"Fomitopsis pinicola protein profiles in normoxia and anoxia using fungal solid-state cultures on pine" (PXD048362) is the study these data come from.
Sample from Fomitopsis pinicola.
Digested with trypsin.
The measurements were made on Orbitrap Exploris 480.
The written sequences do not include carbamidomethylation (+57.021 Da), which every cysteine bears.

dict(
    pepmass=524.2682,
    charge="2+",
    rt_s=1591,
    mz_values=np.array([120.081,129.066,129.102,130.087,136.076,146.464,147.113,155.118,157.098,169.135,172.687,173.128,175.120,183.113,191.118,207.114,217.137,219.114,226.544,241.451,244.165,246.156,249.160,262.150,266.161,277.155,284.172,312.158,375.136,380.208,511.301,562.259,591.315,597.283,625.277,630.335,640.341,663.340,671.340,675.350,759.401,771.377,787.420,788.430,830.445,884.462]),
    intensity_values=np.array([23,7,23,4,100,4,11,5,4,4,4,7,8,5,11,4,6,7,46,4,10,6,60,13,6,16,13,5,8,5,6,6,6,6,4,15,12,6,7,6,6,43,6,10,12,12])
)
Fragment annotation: 147.113 -> y1 +K, 284.172 -> y2 +H, 511.301 -> y4 +NL, 640.341 -> y5 +E, 771.377 -> y6 +M, 884.462 -> y7 +L, 277.155 -> b2 +YL, 129.102 -> y1-H2O, 130.087 -> y1-NH3, 266.161 -> y2-H2O, 312.158 -> y5-NH3 2+, 249.160 -> a2, 375.136 -> int MEN, 136.076 -> Y immonium
Best match: YLMENLHK - firm
Modified residues: none
Theoretical neutral mass: 1046.5219 Da
Error: -0.1 ppm
Intensity explained: 54%
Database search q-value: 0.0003
Neutral mass: 1046.522 Da